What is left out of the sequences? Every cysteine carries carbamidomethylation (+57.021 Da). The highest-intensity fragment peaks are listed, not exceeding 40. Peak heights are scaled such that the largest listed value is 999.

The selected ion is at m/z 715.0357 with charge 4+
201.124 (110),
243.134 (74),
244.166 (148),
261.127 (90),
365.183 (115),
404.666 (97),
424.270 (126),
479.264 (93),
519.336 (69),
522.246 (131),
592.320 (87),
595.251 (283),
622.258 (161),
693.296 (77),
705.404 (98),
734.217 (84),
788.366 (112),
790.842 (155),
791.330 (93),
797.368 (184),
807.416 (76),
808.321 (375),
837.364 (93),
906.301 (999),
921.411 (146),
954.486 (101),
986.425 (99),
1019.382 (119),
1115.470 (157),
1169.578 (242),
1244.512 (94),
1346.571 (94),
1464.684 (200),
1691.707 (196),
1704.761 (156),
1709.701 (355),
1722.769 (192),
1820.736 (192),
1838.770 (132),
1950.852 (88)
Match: T(+79.97)AHNSEADLEESFNEHELEPSS(+79.97)PK
Chance of being right: 40%
Runners-up: TAHNS(+79.97)EADLEESFNEHELEPSS(+79.97)PK, probability 35%; T(+79.97)AHNSEADLEESFNEHELEPS(+79.97)SPK, probability 10%; TAHNS(+79.97)EADLEESFNEHELEPS(+79.97)SPK, probability 5%
The peaks do not settle the modification site.
Protein match: PHD finger protein 6 (PHF6, Q8IWS0)
Location: 134-157
Species: Homo sapiens
Ion assignments, taking the likeliest candidate:
m/z 243.13: internal-LE
m/z 244.17: y2
m/z 404.67: b8-H3PO4 2+
m/z 595.25: y5
m/z 622.26: b6-H3PO4
m/z 693.30: b7-H3PO4
m/z 790.84: y13 2+
m/z 808.32: b8-H3PO4
m/z 837.36: y7
m/z 906.30: b8
m/z 921.41: b9-H3PO4
m/z 1019.38: b9
m/z 1346.57: y11
m/z 1691.71: y14-H2O
m/z 1709.70: y14
m/z 1820.74: y15-H2O
m/z 1838.77: y15

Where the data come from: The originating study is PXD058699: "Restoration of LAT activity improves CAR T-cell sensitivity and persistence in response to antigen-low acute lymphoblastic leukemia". This one is from Homo sapiens. Protease: trypsin. Analysis was carried out on Q Exactive HF-X. Where isotope peaks gave a fragment's charge, it was converted to its singly charged m/z.